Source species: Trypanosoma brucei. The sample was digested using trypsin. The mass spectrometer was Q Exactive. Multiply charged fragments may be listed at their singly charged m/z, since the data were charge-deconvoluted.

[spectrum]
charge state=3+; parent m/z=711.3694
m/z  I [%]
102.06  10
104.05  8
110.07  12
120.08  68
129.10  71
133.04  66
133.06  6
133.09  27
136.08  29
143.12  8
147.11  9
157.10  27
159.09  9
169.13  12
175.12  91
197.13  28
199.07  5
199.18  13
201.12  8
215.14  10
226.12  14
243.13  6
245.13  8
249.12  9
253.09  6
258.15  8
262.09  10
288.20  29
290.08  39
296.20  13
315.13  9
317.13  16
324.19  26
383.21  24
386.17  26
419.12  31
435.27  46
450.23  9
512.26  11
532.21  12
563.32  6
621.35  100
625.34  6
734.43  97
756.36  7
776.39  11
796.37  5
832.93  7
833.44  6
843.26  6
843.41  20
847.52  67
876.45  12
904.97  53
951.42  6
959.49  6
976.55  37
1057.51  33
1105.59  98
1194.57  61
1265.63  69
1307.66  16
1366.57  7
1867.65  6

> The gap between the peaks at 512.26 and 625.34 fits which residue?
Observed 113.08, residue mass 113.08, matched to leucine or isoleucine (L/I).

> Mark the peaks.
y1 175.12, y3 383.21, y4 512.26, y5 625.34, y7 843.41, y9 1057.51, y10 1194.57, y11 1307.66, y13 2+ 776.39, y14 2+ 832.93, y15 2+ 876.45, y16 2+ 904.97, b3 324.19, b5-H2O 450.23, b6-H2O 563.32, a2 197.13, a3 296.20, internal GSL 258.15, immonium E 102.06, immonium M 104.05, immonium H 110.07

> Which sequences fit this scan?
1) (-17.03)-QLVGSLMLLHDVSMLEAHR (prob. 99%)